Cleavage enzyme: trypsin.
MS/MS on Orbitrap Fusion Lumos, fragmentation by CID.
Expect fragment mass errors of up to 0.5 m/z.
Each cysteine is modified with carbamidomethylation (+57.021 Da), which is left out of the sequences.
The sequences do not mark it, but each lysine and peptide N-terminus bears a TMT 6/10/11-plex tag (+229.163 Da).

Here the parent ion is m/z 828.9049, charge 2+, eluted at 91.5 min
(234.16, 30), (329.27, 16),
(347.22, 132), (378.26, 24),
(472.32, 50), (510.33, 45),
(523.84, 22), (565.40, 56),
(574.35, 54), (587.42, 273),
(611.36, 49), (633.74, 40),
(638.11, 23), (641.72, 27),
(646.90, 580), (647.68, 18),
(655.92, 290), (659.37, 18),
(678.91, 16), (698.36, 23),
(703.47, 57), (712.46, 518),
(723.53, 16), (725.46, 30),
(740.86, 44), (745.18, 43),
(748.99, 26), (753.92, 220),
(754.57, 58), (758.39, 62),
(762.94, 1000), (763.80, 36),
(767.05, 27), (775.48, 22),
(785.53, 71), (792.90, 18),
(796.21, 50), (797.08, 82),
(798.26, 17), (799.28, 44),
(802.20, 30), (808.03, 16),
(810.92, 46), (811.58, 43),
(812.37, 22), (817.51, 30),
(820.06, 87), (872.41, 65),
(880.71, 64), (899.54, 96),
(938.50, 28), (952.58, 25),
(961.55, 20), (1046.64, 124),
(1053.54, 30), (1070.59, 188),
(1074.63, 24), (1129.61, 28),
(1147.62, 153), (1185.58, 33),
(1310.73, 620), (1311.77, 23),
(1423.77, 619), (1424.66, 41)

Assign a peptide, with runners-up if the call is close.
#1 ELDPTNM[Oxidation]TYITN - secure, 99%

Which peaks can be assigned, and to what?
- y2, 234.16
- y3-H2O, 329.27
- y3, 347.22
- b2, 472.32
- y4, 510.33
- b3, 587.42
- y5, 611.36
- y6, 758.39
- b5, 785.53
- prec-H2O++, 820.06
- y7, 872.41
- b6, 899.54
- b7, 1046.64
- y9-NH3, 1053.54
- y9, 1070.59
- b8-H2O, 1129.61
- b8, 1147.62
- y10, 1185.58
- b9, 1310.73
- b9 isotope, 1311.77
- b10, 1423.77
- b10 isotope, 1424.66

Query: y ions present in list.
y2, y3, y4, y5, y6, y7, y9 and y10.

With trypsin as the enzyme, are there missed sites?
The peptide contains none.